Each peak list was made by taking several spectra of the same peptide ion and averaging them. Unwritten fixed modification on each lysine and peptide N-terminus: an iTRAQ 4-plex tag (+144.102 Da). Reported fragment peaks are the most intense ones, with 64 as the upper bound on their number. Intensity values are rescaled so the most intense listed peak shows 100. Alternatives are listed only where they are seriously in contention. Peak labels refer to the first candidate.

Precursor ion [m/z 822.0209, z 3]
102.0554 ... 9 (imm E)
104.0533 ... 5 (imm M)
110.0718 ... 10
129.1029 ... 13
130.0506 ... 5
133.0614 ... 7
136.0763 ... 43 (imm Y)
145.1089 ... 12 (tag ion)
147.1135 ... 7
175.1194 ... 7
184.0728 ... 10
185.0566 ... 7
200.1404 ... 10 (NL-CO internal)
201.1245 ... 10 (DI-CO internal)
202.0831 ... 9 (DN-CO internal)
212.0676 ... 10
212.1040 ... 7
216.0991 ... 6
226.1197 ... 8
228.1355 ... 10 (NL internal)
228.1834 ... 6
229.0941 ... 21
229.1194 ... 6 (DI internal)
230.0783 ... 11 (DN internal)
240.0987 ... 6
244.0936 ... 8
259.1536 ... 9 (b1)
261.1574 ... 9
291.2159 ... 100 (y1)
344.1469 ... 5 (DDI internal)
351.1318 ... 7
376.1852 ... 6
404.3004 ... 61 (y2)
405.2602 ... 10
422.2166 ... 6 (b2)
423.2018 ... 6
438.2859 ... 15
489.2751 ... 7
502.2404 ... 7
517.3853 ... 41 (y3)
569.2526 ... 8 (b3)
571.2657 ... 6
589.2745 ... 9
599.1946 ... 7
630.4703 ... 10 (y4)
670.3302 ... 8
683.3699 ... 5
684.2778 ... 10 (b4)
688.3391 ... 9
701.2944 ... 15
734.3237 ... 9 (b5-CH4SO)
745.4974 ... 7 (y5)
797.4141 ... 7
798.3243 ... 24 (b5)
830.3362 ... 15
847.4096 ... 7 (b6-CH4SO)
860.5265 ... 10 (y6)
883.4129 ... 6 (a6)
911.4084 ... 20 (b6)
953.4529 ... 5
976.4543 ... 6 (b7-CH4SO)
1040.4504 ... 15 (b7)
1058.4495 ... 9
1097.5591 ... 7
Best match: NYM[Oxidation]DNLES[Phospho]S[Phospho]TEDDIIIK
Reliability: 45%
Other contenders: NYM[Oxidation]DNLESS[Phospho]T[Phospho]EDDIIIK [30%]; NYM[Oxidation]DNLES[Phospho]ST[Phospho]EDDIIIK [20%]
The fragments leave the site open.

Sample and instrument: The biological material was derived from Plasmodium falciparum. The fragments were produced by HCD.